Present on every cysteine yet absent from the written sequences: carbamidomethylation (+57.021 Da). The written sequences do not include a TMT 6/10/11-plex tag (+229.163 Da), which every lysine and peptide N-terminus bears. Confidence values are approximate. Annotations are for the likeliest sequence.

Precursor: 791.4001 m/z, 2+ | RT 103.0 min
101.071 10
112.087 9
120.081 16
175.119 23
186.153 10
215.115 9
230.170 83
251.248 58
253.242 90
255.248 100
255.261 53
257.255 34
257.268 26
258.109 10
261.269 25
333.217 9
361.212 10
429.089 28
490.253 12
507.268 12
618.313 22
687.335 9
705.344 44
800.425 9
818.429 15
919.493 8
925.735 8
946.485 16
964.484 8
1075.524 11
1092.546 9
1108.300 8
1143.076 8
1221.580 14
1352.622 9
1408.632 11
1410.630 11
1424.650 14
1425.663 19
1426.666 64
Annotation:
| m/z | ion |
|---|---|
| 101.071 | imm Q |
| 112.087 | imm R-17 |
| 120.081 | imm F |
| 175.119 | y1 |
| 215.115 | y2-17 |
| 230.170 | intact tag |
| 333.217 | a1 |
| 361.212 | b1 |
| 490.253 | b2 |
| 507.268 | y4 |
| 618.313 | b3 |
| 687.335 | b4-18 |
| 705.344 | b4 |
| 800.425 | b5-18 |
| 818.429 | b5 |
| 946.485 | b6 |
| 964.484 | y8 |
| 1075.524 | b7 |
| 1092.546 | y9 |
| 1221.580 | y10 |
Match: MEQSLQEFQGR
Confidence: 0.99
Modifications: only the fixed ones
Molecular formula: C64[13C]4H109N18[15N]O22S
Theoretical neutral mass: 1580.7820 Da
Bond coverage: 8 of 10
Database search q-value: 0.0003
Organism: Cyprinodon variegatus
Order taken from the database: F8-G10

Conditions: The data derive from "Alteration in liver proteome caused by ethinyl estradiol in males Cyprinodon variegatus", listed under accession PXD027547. Organism of origin: Cyprinodon variegatus. Conditions of this sample: run type: fraction series; material: liver; sex: male; TMT mix: 5 ethinyl estradiol 100 ng/L pools and 5 solvent control (DMSO) pools; time: 7 days exposure. Cleaved with trypsin. Run on LTQ Orbitrap Elite.